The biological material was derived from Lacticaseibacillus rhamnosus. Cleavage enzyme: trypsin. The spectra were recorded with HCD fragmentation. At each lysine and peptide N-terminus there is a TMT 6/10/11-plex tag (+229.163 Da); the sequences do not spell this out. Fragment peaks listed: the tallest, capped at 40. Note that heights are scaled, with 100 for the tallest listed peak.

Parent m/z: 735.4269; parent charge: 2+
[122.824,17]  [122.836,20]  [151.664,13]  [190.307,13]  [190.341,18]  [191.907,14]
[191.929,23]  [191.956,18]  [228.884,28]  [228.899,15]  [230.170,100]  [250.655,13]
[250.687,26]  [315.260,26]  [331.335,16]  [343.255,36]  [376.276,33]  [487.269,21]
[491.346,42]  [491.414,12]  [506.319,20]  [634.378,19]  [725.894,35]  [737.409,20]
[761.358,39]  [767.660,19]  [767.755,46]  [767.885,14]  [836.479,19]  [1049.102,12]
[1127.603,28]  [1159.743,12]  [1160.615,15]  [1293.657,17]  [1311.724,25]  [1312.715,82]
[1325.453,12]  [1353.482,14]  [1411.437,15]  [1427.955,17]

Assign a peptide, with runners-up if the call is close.
1. LYQVMTEK 99%

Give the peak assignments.
ion	m/z
tag ion	230.170
a1+	315.260
b1+	343.255
y1+	376.276
b2+	506.319
b3+	634.378
y4+	737.409
y5+	836.479
y7+	1127.603

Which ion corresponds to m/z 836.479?
m/z: 836.479 | Ion: y5+ | Description: the last 5 residues (VMTEK), charge 1+

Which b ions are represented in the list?
b1, b2 and b3.

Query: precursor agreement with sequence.
Theoretical m/z 735.4255; mass error +1.8 ppm.

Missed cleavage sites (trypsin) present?
Count: 0.